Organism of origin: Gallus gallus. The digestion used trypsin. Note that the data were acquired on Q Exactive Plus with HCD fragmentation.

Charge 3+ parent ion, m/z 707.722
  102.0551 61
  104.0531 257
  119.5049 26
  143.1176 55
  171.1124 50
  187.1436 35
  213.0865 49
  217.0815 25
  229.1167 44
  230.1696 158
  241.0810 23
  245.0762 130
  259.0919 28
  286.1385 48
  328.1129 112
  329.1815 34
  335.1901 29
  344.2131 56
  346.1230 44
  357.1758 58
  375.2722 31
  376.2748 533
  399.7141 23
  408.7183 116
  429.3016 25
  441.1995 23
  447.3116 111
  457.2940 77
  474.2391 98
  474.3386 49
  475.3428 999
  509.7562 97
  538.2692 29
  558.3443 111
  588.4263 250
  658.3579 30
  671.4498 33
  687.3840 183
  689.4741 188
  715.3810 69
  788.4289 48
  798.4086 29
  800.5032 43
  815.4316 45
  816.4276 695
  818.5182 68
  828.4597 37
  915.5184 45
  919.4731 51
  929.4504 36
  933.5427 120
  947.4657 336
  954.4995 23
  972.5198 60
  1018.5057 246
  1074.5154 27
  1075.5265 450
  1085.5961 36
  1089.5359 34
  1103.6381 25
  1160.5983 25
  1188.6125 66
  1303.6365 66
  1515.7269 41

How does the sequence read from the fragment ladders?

The precursor at m/z 707.722, charge 3+, has a neutral mass of 2120.144 Da.

Starting from water plus a proton (19.018), the y series reads from the C-terminus:
y1 376.2748: +357.2570 = K(+229.16)
y2 475.3428: +99.0680 = V
y3 588.4263: +113.0835 = L/I
y4 689.4741: +101.0478 = T
y5 818.5182: +129.0441 = E
y6 933.5427: +115.0245 = D
y8 1103.6381: +170.0954 = maybe A + V, or G + L/I; order not shown
From the final y ion to the full peptide (MH+): 1017.51 = unidentified residues

Beginning at a proton (1.007), read the b ions from the N-terminus:
b1 344.2131: +343.2058 = N with the terminal +229.16
b2 457.2940: +113.0809 = L/I
b3 558.3443: +101.0503 = T
b4 687.3840: +129.0397 = E
b5 816.4276: +129.0436 = E
b6 947.4657: +131.0381 = M
b7 1018.5057: +71.0400 = A
b8 1075.5265: +57.0208 = G
b9 1188.6125: +113.0860 = L/I
b10 1303.6365: +115.0240 = D

Match: (+229.16)-NLTEEMAGLDETIVK(+229.16), calculated mass 2120.144 Da. Caveat: nothing in these steps tells L from I.

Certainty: near certain
Explained peaks: {"376.27": "y1+", "475.34": "y2+", "588.43": "y3+", "689.47": "y4+", "818.52": "y5+", "933.54": "y6+", "1103.64": "y8+", "344.21": "b1+", "457.29": "b2+", "558.34": "b3+", "687.38": "b4+", "816.43": "b5+", "947.47": "b6+", "1018.51": "b7+", "1075.53": "b8+", "1188.61": "b9+", "1303.64": "b10+", "800.50": "y5-H2O+", "929.45": "b6-H2O+", "1515.73": "b12-H2O+", "429.30": "a2+", "788.43": "a5+", "919.47": "a6+", "143.12": "internal GL-CO", "171.11": "internal GL", "217.08": "internal DE-CO", "229.12": "internal LD", "241.08": "internal EE-H2O", "245.08": "internal DE", "259.09": "internal EE", "286.14": "internal GLD", "328.11": "internal DET-H2O", "346.12": "internal DET", "357.18": "internal AGLD", "102.06": "Imm-E", "104.05": "Imm-M", "230.17": "intact tag"}